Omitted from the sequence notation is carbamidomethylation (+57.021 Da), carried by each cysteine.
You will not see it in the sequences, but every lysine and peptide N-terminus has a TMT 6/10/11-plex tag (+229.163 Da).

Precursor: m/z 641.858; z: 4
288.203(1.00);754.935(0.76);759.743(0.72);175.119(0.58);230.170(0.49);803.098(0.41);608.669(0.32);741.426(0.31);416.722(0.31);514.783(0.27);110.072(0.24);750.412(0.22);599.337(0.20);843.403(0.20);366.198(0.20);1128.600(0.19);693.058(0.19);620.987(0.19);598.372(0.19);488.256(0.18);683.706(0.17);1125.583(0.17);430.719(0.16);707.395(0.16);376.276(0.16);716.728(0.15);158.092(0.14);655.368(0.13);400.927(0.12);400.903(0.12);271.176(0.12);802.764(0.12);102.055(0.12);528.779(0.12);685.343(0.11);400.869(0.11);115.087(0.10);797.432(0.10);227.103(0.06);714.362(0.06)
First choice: EESREPVPESPKPAGVEIR
Reliability: near certain
Alternatives: none
Modified residues: only the fixed ones; Molecular formula: C106[13C]8H188N28[15N]2O36; Intensity explained: 67%; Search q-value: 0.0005; Precursor neutral mass: 2563.403 Da; Order not shown by the fragments: E1-E2, S3-R4, P6-V7, P8-S10, P11-K12, P13-G15
Assigned peaks: 288.203 [y2]; 754.935 [y12++]; 759.743 [b17+++]; 175.119 [y1]; 230.170 [whole tag]; 608.669 [b12+++]; 741.426 [y7]; 843.403 [b5-NH3]; 366.198 [b4++]; 693.058 [y17+++]; 598.372 [y9++]; 488.256 [b2]; 683.706 [b15+++]; 430.719 [b5++]; 716.728 [b16+++]; 158.092 [y1-NH3]; 271.176 [y2-NH3]; 102.055 [immonium E]; 528.779 [b7++]; 685.343 [b10++]; 797.432 [b18+++]; 227.103 [internal EP]; 714.362 [b4-NH3]

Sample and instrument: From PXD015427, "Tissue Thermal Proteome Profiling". The origin of the sample is Rattus norvegicus. Thermal proteome profiling is applied to tissues from animals dosed with the histone deacetylase inhibitor panobinostat, and to whole blood, to map proteome-wide thermal stability and organ-specific target and off-target engagement. Samples heated across a temperature range are multiplexed with TMT10 labels, so each run holds several temperature points. Digestion of the proteins employed trypsin. Acquisition: HCD on Q Exactive.